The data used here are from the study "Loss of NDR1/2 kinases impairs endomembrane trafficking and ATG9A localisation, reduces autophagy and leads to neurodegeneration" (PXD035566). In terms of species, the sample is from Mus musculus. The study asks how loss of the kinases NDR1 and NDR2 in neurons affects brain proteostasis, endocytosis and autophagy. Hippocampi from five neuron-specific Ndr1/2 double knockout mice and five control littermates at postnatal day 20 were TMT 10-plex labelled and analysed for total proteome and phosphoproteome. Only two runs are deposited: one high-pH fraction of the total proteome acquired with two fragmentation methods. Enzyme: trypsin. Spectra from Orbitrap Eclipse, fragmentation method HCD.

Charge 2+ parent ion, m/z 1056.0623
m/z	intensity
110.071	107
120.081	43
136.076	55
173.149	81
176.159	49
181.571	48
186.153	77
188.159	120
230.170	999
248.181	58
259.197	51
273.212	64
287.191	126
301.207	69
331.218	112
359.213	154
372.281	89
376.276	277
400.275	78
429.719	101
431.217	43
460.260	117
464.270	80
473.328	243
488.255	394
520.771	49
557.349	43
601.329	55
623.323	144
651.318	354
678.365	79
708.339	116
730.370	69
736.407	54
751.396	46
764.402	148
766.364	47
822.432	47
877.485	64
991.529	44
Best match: [TMT6plex]-EEYILNNAIASC[Carbamidomethyl]QK[TMT6plex]
ID confidence: almost certain, 99%
Other possibilities: -
PTMs: a TMT 6/10/11-plex tag on the N-terminus, carbamidomethylation on C12 and a TMT 6/10/11-plex tag on K14
Monoisotopic mass: 2110.1134 Da
Precursor mass error: -1.6 ppm
Matched intensity: 60%
Bonds covered: 9 of 13
Organism: Mus musculus
Measured neutral mass: 2110.110 Da
Residues the ladder does not order: N7-I9, S11-Q13
Labelled peaks:
136.076 imm Y
230.170 whole tag
331.218 a(1)
359.213 b(1)
376.276 y(1)
460.260 a(2)
488.255 b(2)
623.323 a(3)
651.318 b(3)
736.407 a(4)
751.396 y(4)
764.402 b(4)
822.432 y(5)
877.485 b(5)
991.529 b(6)